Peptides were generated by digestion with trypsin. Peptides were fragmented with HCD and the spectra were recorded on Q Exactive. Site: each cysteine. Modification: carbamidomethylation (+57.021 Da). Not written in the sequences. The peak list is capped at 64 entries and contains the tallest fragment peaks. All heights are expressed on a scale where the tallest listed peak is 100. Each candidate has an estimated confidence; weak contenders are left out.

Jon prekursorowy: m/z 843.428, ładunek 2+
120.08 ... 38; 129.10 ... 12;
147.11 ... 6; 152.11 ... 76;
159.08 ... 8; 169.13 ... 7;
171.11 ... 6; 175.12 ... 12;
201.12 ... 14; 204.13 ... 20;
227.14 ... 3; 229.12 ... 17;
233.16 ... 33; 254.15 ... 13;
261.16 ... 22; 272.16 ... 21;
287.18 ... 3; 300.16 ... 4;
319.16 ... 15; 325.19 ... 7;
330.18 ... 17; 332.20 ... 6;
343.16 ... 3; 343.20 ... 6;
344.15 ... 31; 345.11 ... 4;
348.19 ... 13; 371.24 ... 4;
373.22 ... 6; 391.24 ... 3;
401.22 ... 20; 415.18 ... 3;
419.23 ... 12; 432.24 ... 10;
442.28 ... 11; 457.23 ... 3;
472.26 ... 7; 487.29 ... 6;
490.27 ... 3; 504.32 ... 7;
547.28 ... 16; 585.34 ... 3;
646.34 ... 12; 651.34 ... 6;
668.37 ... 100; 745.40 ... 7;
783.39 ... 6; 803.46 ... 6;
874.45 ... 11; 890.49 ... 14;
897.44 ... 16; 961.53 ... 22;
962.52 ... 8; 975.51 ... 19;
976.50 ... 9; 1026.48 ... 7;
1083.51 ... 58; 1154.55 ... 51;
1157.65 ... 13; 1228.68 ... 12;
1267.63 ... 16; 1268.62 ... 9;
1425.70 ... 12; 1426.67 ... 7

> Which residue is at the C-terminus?
Residue: arginine (R).

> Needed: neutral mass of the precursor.
1684.841 Da, obtained as 2 × (m/z − 1.00728).

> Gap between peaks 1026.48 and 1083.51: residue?
The interval measures 57.03 and matches glycine (G), residue mass 57.02.

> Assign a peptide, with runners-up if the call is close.
1. FLSALAGENDPEAK[Crotonyl]R	0.99

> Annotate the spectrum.
y1 (175.12), y2 (371.24), y3 (442.28), y5 (668.37), y6 (783.39), y7 (897.44), y8 (1026.48), y9 (1083.51), y10 (1154.55), y11 (1267.63), y13 (1425.70), b2 (261.16), b3 (348.19), b4 (419.23), y5-NH3 (651.34), b3-H2O (330.18), b4-H2O (401.22), b6-H2O (585.34), a2 (233.16), a4 (391.24), internal SA (159.08), internal LS (201.12), internal LSA-H2O (254.15), internal LSA (272.16), internal SALA (343.20), Imm-F (120.08)

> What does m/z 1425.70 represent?
At m/z 1425.70 the ion is y13, which denotes the last 13 residues (SALAGENDPEAKR), charge 1+.

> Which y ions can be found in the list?
y1, y2, y3, y5, y6, y7, y8, y9, y10, y11 and y13.

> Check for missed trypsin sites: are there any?
Missed sites: 0.